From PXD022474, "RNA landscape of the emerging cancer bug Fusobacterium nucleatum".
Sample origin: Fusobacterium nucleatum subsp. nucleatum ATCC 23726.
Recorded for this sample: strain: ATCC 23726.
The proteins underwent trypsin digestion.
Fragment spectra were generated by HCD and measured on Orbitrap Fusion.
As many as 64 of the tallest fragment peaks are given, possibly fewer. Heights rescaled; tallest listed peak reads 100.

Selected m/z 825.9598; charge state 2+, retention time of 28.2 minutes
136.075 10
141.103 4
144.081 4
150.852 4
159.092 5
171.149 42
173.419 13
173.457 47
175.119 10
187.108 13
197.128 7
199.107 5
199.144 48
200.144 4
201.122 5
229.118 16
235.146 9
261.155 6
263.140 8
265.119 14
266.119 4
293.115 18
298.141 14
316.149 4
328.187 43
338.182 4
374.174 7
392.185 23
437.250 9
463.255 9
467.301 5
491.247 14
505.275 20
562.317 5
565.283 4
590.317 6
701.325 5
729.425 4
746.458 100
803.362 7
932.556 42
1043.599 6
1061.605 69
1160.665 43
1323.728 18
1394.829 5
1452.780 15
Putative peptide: VVEYVEK[+58.0055]PVIVYR
Assignment confidence: moderate
Next best: none
Marked peaks: 746.458 -> y6, 1061.605 -> y8, 199.144 -> b2, 328.187 -> b3, 1160.665 -> y9, 171.149 -> a2, 932.556 -> y7, 1323.728 -> y10, 293.115 -> internal EY, 229.118 -> internal VE, 1452.780 -> y11, 491.247 -> b4, 298.141 -> internal EK[+58.0055]-H2O, 265.119 -> internal EY-CO, 136.075 -> imm. Y, 175.119 -> y1, 463.255 -> a4, 235.146 -> internal YV-CO, 437.250 -> y3, 263.140 -> internal YV, 197.128 -> internal PV, 590.317 -> b5, 201.122 -> internal VE-CO, 338.182 -> y2, 729.425 -> y6-NH3, 316.149 -> internal EK[+58.0055]